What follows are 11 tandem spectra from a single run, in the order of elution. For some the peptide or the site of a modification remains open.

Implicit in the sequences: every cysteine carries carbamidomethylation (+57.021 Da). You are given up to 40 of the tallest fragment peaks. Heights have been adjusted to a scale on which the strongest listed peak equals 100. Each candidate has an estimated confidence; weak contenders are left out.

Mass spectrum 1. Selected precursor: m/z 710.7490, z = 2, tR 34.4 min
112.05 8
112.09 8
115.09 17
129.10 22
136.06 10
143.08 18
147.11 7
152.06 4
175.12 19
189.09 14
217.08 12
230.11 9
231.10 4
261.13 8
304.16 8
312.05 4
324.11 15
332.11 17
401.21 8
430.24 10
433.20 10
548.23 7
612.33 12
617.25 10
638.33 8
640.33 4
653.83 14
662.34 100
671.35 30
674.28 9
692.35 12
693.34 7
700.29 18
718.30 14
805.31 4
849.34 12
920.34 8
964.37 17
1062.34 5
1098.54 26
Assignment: AASEDMTS(+79.97)DEER (95%) / AASEDMT(+79.97)SDEER (5%)
The doubt is over which residue is modified.
Chemical formula: C50H82N15O29PS
Calculated monoisotopic mass: 1419.4861 Da
Mass error: -1.9 ppm
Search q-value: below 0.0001
Precursor neutral mass: 1419.483 Da
Order not shown by the fragments: D5-S8
Peaks accounted for (best match):
| m/z | ion |
|---|---|
| 175.12 | y1 |
| 304.16 | y2 |
| 433.20 | y3 |
| 548.23 | y4 |
| 1062.34 | y8 |
| 143.08 | b2 |
| 230.11 | b3 |
| 617.25 | y5-H3PO4 |
| 718.30 | y6-H3PO4 |
| 849.34 | y7-H3PO4 |
| 964.37 | y8-H3PO4 |
| 115.09 | a2 |
| 332.11 | internal SED |
| 112.09 | R-NH3 immonium |

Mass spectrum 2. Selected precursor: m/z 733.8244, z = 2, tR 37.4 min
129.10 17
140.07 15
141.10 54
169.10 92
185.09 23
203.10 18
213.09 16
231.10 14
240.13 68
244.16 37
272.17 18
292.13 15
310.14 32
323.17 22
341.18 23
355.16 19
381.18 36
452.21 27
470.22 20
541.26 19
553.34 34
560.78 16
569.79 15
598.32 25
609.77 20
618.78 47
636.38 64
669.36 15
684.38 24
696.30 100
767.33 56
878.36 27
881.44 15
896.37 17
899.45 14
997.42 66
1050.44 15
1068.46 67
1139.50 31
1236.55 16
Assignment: ETPAATEAPSST(+79.97)PK (60%) / ETPAATEAPSS(+79.97)TPK (20%) / ETPAATEAPS(+79.97)STPK (20%)
The doubt is over which residue is modified.
Precursor neutral mass: 1465.634 Da
Peaks accounted for (best match):
| m/z | ion |
|---|---|
| 244.16 | y2 |
| 696.30 | y6 |
| 767.33 | y7 |
| 896.37 | y8 |
| 997.42 | y9 |
| 1068.46 | y10 |
| 1139.50 | y11 |
| 1236.55 | y12 |
| 618.78 | y12++ |
| 231.10 | b2 |
| 470.22 | b5 |
| 129.10 | y1-H2O |
| 598.32 | y6-H3PO4 |
| 669.36 | y7-H3PO4 |
| 878.36 | y8-H2O |
| 899.45 | y9-H3PO4 |
| 1050.44 | y10-H2O |
| 569.79 | y12-H3PO4++ |
| 609.77 | y12-H2O++ |
| 213.09 | b2-H2O |
| 310.14 | b3-H2O |
| 381.18 | b4-H2O |
| 452.21 | b5-H2O |
| 203.10 | a2 |
| 141.10 | internal PA-CO |
| 169.10 | internal PA |
| 185.09 | internal PS |
| 240.13 | internal PAA |
| 341.18 | internal TPAA |
| 541.26 | internal PAATEA |

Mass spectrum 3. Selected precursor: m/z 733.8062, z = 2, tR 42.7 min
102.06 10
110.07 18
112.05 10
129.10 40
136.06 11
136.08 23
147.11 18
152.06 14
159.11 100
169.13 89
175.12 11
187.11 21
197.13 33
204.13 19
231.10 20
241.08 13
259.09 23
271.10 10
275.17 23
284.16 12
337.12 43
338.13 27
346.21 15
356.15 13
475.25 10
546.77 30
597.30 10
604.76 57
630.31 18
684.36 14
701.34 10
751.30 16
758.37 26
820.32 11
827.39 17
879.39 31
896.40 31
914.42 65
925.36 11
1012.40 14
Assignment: EEPVSS(+79.97)GPEEAAGK (98%)
Chemical formula: C57H92N15O28P
Calculated monoisotopic mass: 1465.5974 Da
Mass error: +0.3 ppm
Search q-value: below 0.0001
Precursor neutral mass: 1465.598 Da
Order not shown by the fragments: P8-E9
Peaks accounted for:
| m/z | ion |
|---|---|
| 147.11 | y1 |
| 204.13 | y2 |
| 275.17 | y3 |
| 346.21 | y4 |
| 475.25 | y5 |
| 701.34 | y7 |
| 758.37 | y8 |
| 925.36 | y9 |
| 1012.40 | y10 |
| 604.76 | y12++ |
| 259.09 | b2 |
| 356.15 | b3 |
| 129.10 | y1-H2O |
| 187.11 | y2-NH3 |
| 827.39 | y9-H3PO4 |
| 914.42 | y10-H3PO4 |
| 241.08 | b2-H2O |
| 338.13 | b3-H2O |
| 102.06 | a1 |
| 231.10 | a2 |
| 169.13 | internal PV-CO |
| 197.13 | internal PV |
| 284.16 | internal PVS |

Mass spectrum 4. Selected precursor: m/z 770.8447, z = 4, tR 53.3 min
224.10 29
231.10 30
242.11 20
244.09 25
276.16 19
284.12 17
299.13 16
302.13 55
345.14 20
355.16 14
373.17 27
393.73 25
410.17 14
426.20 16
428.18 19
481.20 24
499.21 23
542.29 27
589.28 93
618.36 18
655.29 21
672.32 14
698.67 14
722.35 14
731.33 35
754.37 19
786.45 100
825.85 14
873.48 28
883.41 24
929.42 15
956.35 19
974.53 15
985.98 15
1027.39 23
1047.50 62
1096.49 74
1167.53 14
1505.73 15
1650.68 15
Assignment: GEGTTATEAAPATGSKPDEPGKAGET(+79.97)PSEEK (90%)
Chemical formula: C123H199N34O56P
Calculated monoisotopic mass: 3079.3507 Da
Mass error: -0.3 ppm
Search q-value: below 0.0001
Precursor neutral mass: 3079.350 Da
Order not shown by the fragments: G1-G3, T5-E8, P11-K16, P17-E19, P20-K22, G24-T26, P27-E29, E30-K31
Peaks accounted for:
| m/z | ion |
|---|---|
| 276.16 | y2 |
| 589.28 | y5 |
| 956.35 | y8 |
| 1027.39 | y9 |
| 655.29 | y12++ |
| 1650.68 | y15 |
| 825.85 | y15++ |
| 1096.49 | y21++ |
| 731.33 | y21+++ |
| 1167.53 | y23++ |
| 244.09 | b3 |
| 345.14 | b4 |
| 672.32 | y6-H3PO4 |
| 929.42 | y9-H3PO4 |
| 1047.50 | y21-H3PO4++ |
| 428.18 | b5-H2O |
| 499.21 | b6-H2O |
| 231.10 | internal TE |
| 284.12 | internal EPG |
| 302.13 | internal ATE |
| 373.17 | internal ATEA |
| 542.29 | internal PATGSK |

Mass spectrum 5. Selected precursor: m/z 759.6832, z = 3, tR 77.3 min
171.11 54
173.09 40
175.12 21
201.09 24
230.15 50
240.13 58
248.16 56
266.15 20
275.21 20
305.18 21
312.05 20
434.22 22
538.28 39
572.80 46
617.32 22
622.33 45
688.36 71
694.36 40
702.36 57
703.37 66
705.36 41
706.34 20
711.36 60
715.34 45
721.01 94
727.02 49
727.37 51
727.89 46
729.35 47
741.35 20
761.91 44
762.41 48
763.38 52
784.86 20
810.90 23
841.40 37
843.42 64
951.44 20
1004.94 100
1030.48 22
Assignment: EAETKS(+79.97)PLVS(+79.97)PSKSLEEGTK (85%)
Chemical formula: C90H155N23O41P2
Calculated monoisotopic mass: 2276.0226 Da
Mass error: +2.3 ppm
Precursor neutral mass: 2276.028 Da
Order not shown by the fragments: E1-A2, E3-S10, P11-K13, S14-E16, T19-K20
Peaks accounted for:
| m/z | ion |
|---|---|
| 248.16 | y2 |
| 305.18 | y3 |
| 434.22 | y4 |
| 763.38 | y7 |
| 538.28 | y10++ |
| 201.09 | b2 |
| 230.15 | y2-H2O |
| 572.80 | y11-H3PO4++ |
| 622.33 | y12-H3PO4++ |
| 810.90 | y15-H3PO4++ |
| 173.09 | a2 |
| 727.02 | parent-H3PO4+++ |

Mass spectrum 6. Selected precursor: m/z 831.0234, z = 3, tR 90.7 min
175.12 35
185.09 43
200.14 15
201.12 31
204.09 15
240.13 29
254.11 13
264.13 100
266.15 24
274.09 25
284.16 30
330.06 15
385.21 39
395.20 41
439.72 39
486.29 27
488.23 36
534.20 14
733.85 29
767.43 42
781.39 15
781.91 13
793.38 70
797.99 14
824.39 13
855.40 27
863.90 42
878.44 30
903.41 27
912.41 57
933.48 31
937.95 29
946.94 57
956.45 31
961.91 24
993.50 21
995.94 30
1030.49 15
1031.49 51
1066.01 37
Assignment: LSTTPS(+79.97)PTSS(+79.97)LHEDGVEDFRR (25%) / LSTTPS(+79.97)PTS(+79.97)SLHEDGVEDFRR (20%) / LSTTPS(+79.97)PT(+79.97)SSLHEDGVEDFRR (15%)
The doubt is over which residue is modified.
Precursor neutral mass: 2490.048 Da
Peaks accounted for (best match):
| m/z | ion |
|---|---|
| 175.12 | y1 |
| 878.44 | y7 |
| 439.72 | y7++ |
| 201.12 | b2 |
| 488.23 | y8-H2O++ |
| 863.90 | y15-H3PO4++ |
| 995.94 | y17-H3PO4++ |
| 284.16 | b3-H2O |
| 385.21 | b4-H2O |

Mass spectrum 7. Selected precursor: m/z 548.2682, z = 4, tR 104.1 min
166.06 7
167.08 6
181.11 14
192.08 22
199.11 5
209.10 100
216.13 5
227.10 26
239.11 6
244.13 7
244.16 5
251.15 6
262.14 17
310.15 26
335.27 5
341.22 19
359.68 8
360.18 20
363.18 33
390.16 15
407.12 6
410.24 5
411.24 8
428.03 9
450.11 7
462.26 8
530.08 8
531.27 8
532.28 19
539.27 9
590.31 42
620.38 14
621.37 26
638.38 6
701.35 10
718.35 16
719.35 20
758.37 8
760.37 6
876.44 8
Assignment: AHTPQS(+79.97)PHKHLGTQGAVTDK (85%)
Chemical formula: C90H145N30O32P
Calculated monoisotopic mass: 2189.0379 Da
Mass error: +2.7 ppm
Precursor neutral mass: 2189.044 Da
Order not shown by the fragments: A1-H2, P4-L11, G12-Q14, G15-A16, D19-K20
Peaks accounted for:
| m/z | ion |
|---|---|
| 262.14 | y2 |
| 363.18 | y3 |
| 462.26 | y4 |
| 590.31 | y6 |
| 876.44 | y9 |
| 209.10 | b2 |
| 310.15 | b3 |
| 244.13 | y2-H2O |
| 701.35 | y7-NH3 |
| 181.11 | a2 |
| 199.11 | internal TP |
| 239.11 | internal HT |
| 251.15 | internal HL |

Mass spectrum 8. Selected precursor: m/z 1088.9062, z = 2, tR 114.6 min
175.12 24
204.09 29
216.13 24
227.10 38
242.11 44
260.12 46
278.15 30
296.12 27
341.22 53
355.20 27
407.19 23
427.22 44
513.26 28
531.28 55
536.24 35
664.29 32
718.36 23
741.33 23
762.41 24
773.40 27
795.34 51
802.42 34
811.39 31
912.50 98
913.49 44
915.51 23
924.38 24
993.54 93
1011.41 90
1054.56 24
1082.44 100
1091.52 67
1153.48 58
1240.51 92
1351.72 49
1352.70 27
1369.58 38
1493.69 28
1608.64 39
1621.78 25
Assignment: SATLS(+79.97)S(+79.97)TESAASEMQEEMK (55%) / SATLS(+79.97)ST(+79.97)ESAASEMQEEMK (20%) / SATLSS(+79.97)T(+79.97)ESAASEMQEEMK (10%)
The doubt is over which residue is modified.
Precursor neutral mass: 2175.798 Da
Peaks accounted for (best match):
| m/z | ion |
|---|---|
| 278.15 | y2 |
| 407.19 | y3 |
| 536.24 | y4 |
| 664.29 | y5 |
| 795.34 | y6 |
| 924.38 | y7 |
| 1011.41 | y8 |
| 1082.44 | y9 |
| 1153.48 | y10 |
| 1240.51 | y11 |
| 260.12 | b3 |
| 242.11 | b3-H2O |
| 355.20 | b4-H2O |

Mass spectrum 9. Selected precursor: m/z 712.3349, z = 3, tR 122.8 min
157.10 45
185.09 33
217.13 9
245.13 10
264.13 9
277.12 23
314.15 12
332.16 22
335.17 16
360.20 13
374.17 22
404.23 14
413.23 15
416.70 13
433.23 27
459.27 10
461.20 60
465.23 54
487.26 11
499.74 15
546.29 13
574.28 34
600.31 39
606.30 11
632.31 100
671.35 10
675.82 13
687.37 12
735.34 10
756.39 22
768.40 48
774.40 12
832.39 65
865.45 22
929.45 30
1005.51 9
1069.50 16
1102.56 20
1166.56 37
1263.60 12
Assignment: SPFEIISPPAS(+79.97)PPEM(+15.99)VGQR (99%)
Chemical formula: C91H144N23O32PS
Calculated monoisotopic mass: 2133.9806 Da
Mass error: +1.1 ppm
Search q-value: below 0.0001
Precursor neutral mass: 2133.983 Da
Order not shown by the fragments: S1-P2, P8-S11, G17-R19
Peaks accounted for:
| m/z | ion |
|---|---|
| 360.20 | y3 |
| 459.27 | y4 |
| 606.30 | y5 |
| 735.34 | y6 |
| 832.39 | y7 |
| 416.70 | y7++ |
| 929.45 | y8 |
| 465.23 | y8++ |
| 185.09 | b2 |
| 332.16 | b3 |
| 461.20 | b4 |
| 574.28 | b5 |
| 687.37 | b6 |
| 774.40 | b7 |
| 671.35 | y6-CH4SO |
| 768.40 | y7-CH4SO |
| 865.45 | y8-CH4SO |
| 433.23 | y8-CH4SO++ |
| 499.74 | y9-H3PO4++ |
| 1069.50 | y10-H3PO4 |
| 1166.56 | y11-H3PO4 |
| 1263.60 | y12-H3PO4 |
| 632.31 | y12-H3PO4++ |
| 675.82 | y13-H3PO4++ |
| 314.15 | b3-H2O |
| 756.39 | b7-H2O |
| 157.10 | a2 |
| 546.29 | a5 |
| 217.13 | internal PF-CO |
| 245.13 | internal PF |
| 277.12 | internal FE |
| 374.17 | internal PFE |
| 487.26 | internal PFEI |

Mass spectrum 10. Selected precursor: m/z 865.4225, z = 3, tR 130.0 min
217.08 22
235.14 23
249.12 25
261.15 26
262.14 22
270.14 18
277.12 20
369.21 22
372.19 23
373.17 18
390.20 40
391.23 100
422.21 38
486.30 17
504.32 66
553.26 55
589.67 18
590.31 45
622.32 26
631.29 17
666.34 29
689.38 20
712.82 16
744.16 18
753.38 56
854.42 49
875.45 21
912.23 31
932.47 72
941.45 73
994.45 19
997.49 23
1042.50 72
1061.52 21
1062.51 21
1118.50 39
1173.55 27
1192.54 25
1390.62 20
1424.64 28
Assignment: VYKLPTAVSLYS(+79.97)PTDEQSIM(+15.99)QK (85%)
Chemical formula: C112H181N26O40PS
Calculated monoisotopic mass: 2593.2387 Da
Mass error: +2.7 ppm
Precursor neutral mass: 2593.246 Da
Order not shown by the fragments: V1-K3, P5-S12, P13-T14, D15-Q17, S18-I19, M20-K22
Peaks accounted for:
| m/z | ion |
|---|---|
| 422.21 | y3 |
| 622.32 | y5 |
| 994.45 | y8 |
| 1192.54 | y10 |
| 391.23 | b3 |
| 504.32 | b4 |
| 631.29 | y11-H3PO4++ |
| 1424.64 | y12-H3PO4 |
| 712.82 | y12-H3PO4++ |
| 486.30 | b4-H2O |
| 235.14 | a2 |
| 270.14 | internal PTA |
| 369.21 | internal PTAV |

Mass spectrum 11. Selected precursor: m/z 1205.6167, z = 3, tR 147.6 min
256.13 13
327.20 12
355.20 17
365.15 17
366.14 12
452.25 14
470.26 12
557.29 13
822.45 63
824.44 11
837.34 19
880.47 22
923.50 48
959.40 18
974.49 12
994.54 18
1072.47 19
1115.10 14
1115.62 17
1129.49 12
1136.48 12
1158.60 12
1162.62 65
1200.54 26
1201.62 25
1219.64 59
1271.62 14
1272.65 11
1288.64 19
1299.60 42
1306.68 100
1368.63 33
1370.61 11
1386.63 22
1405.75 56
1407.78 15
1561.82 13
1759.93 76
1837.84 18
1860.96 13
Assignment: AHSS(+79.97)PASLQLGAVSPGTLTPTGVVSGPAATPTAQHLR (60%) / AHSSPAS(+79.97)LQLGAVSPGTLTPTGVVSGPAATPTAQHLR (15%) / AHS(+79.97)SPASLQLGAVSPGTLTPTGVVSGPAATPTAQHLR (15%)
The doubt is over which residue is modified.
Precursor neutral mass: 3613.828 Da
Peaks accounted for (best match):
| m/z | ion |
|---|---|
| 822.45 | y7 |
| 923.50 | y8 |
| 994.54 | y9 |
| 1162.62 | y11 |
| 1219.64 | y12 |
| 1306.68 | y13 |
| 1405.75 | y14 |
| 1561.82 | y16 |
| 1759.93 | y18 |
| 880.47 | y18++ |
| 1860.96 | y19 |
| 1115.10 | y23++ |
| 1158.60 | y24++ |
| 959.40 | b9 |
| 1072.47 | b10 |
| 1129.49 | b11 |
| 1200.54 | b12 |
| 1299.60 | b13 |
| 1386.63 | b14 |
| 365.15 | b4-H3PO4 |
| 974.49 | b10-H3PO4 |
| 1201.62 | b13-H3PO4 |
| 1288.64 | b14-H3PO4 |
| 1368.63 | b14-H2O |
| 1837.84 | b19-H2O |
| 256.13 | internal PAS |
| 355.20 | internal AVSP |
| 470.26 | internal PGTLT |

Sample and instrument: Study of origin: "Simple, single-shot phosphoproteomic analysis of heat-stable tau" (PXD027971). The study's record names Macaca mulatta and Rattus norvegicus. The sample: material: dorsolateral prefrontal cortex; time: 15.5 years of age; age group: young; extract: heat-stable fraction, TiO2 phosphopeptide enrichment. Protease used: trypsin. Note that the instrument was Q Exactive.